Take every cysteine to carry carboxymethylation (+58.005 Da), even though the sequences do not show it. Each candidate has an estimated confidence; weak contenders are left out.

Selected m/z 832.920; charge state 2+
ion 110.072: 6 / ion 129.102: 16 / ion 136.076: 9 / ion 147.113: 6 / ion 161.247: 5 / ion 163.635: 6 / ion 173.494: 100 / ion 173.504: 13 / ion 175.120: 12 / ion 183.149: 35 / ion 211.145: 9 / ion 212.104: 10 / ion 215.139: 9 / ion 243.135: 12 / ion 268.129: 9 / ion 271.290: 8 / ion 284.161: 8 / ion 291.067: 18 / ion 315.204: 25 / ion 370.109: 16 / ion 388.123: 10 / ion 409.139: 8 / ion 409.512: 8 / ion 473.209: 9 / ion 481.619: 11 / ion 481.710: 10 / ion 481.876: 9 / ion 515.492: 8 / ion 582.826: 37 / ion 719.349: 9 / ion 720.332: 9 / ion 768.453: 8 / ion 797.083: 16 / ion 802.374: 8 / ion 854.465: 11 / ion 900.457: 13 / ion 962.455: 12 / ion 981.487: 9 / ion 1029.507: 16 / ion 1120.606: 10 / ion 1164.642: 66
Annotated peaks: 147.11 = y1 | 315.20 = y3 | 854.47 = y8 | 1164.64 = y11 | 582.83 = y11(2+) | 291.07 = b2 | 388.12 = b3 | 129.10 = y1-H2O | 370.11 = b3-H2O
Best match: ECPIPNVQNSPIPAK
Est. probability: 90%
Mods: only the fixed ones
Molecular formula: C72H117N19O24S
Calculated monoisotopic mass: 1663.8240 Da
Cleavages seen: 6 of 14
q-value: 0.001
Source protein: AP2-associated protein kinase 1 (AAK1, Q2M2I8)
Position in protein: 318-332
Observed mass: 1663.825 Da

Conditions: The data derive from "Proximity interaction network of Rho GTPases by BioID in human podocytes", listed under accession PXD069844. Species: Homo sapiens. Sample details: material: immortalized podocytes, streptavidin pulldown; treatment: BioID bait Rac1; genotype: nucleotide-free mutant. Proteins were proteolysed with trypsin. Instrument = Orbitrap Fusion.